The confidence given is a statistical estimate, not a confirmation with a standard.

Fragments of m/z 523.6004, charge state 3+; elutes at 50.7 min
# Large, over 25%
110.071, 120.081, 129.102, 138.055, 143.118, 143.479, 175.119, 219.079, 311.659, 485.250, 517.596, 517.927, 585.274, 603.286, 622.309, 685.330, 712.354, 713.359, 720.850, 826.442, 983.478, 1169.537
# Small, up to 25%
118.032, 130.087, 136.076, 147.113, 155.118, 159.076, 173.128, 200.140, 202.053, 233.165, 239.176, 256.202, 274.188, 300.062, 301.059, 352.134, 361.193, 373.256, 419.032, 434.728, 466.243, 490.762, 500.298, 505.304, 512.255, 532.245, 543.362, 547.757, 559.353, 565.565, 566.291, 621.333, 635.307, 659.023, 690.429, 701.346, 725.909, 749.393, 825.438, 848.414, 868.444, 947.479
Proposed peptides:
- KATVE(cam)DFVHYFR [0.80]
- KATVED(cam)FVHYFR [0.05]
Source protein: Condensin complex subunit dpy-26 (dpy-26, G5EGE9)
Protein positions: 784-795
Organism: Caenorhabditis elegans
Measured neutral mass: 1567.779 Da
Fragment ions (first sequence): imm(H) = 110.071, imm(F) = 120.081, imm(Y) = 136.076, y1 = 175.119, b2 = 200.140, y4++ = 311.659, y5++ = 361.193, y6++ = 434.728, y3 = 485.250, precursor-H2O+++ = 517.596, precursor-NH3+++ = 517.927, y8++ = 585.274, y4 = 622.309, y10++ = 685.330, b6 = 701.346, y11++ = 720.850, b7 = 848.414, y6 = 868.444, b8 = 947.479, y7 = 983.478, y8 = 1169.537

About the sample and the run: The biological material was derived from Caenorhabditis elegans. Recorded for this sample: treatment: BS3 cross-linking; dose: 0.5 mM BS3; extract: in-gel trypsin digest of cross-linked bands. The digesting enzyme was trypsin. MS/MS acquired on Orbitrap Ascend.